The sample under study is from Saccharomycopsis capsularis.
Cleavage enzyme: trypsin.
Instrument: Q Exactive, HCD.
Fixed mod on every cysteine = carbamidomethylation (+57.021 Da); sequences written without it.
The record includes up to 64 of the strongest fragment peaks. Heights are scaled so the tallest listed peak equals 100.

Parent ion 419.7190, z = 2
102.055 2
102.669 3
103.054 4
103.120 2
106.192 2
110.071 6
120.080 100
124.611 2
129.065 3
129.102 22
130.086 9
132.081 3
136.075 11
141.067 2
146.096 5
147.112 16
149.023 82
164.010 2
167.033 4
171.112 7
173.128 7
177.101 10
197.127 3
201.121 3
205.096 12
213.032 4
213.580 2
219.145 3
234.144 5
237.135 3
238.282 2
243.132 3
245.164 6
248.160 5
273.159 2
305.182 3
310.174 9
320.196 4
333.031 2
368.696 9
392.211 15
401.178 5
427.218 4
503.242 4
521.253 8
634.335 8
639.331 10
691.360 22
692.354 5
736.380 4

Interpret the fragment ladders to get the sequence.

The precursor is at m/z 419.7190, its charge is 2+, and its neutral mass is 837.423 Da.

y ladder, starting at 19.018 for water plus a proton, read from the C-terminus:
y1 147.112: +128.094 = K
y2 248.160: +101.048 = T
y3 305.182: +57.022 = G
y4 392.211: +87.029 = S
y5 521.253: +129.042 = E
y6 634.335: +113.082 = L/I
y7 691.360: +57.025 = G
The gap from the last y ion to the whole peptide (MH+) is 147.07, which corresponds to F

Match: FGLESGTK, calculated mass 837.423 Da. The masses do not tell L from I, so that choice is not read from the ladders.

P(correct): 0.99
Peak identities: 102.06 imm. E, 120.08 imm. F, 129.10 y1-H2O, 130.09 y1-NH3, 147.11 y1, 171.11 internal-GL, 177.10 a2, 205.10 b2, 243.13 internal-LE, 248.16 y2, 305.18 y3, 392.21 y4, 503.24 y5-H2O, 521.25 y5, 634.34 y6, 691.36 y7